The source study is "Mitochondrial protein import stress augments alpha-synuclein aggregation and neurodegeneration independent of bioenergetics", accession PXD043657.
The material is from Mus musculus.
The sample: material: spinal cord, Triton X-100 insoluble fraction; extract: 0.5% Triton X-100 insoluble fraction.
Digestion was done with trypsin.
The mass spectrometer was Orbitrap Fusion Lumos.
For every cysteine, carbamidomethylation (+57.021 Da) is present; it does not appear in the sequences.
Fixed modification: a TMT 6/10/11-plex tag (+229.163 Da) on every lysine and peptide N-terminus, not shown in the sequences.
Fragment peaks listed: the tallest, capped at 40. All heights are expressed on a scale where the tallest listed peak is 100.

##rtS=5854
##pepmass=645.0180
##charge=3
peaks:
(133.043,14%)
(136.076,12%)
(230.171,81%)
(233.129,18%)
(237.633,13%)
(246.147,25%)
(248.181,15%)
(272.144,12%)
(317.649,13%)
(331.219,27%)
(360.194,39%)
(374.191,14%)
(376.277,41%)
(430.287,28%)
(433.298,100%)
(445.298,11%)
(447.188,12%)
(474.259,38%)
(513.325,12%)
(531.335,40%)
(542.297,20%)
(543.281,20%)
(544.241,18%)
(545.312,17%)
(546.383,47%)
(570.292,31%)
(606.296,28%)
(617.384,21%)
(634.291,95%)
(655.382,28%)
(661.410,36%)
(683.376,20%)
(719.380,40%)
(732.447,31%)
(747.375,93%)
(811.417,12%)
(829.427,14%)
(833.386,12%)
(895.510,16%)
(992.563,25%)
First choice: PM(+15.99)CIPPPYADLGK
Chance of being right: 0.75
Runners-up: P(+15.99)MCIPPPYADLGK 0.20
Localization is not certain.
Fragment annotation, assuming the first: [(133.043, "Imm-C(cam)"), (136.076, "Imm-Y"), (230.171, "tag ion"), (376.277, "y1"), (433.298, "y2"), (447.188, "int. PYAD"), (474.259, "b2"), (544.241, "int. PPYAD"), (545.312, "y8^2+"), (546.383, "y3"), (570.292, "b3-CH4SO"), (606.296, "a3"), (634.291, "b3"), (661.410, "y4"), (683.376, "b4-CH4SO"), (719.380, "a4"), (732.447, "y5"), (747.375, "b4"), (895.510, "y6"), (992.563, "y7")]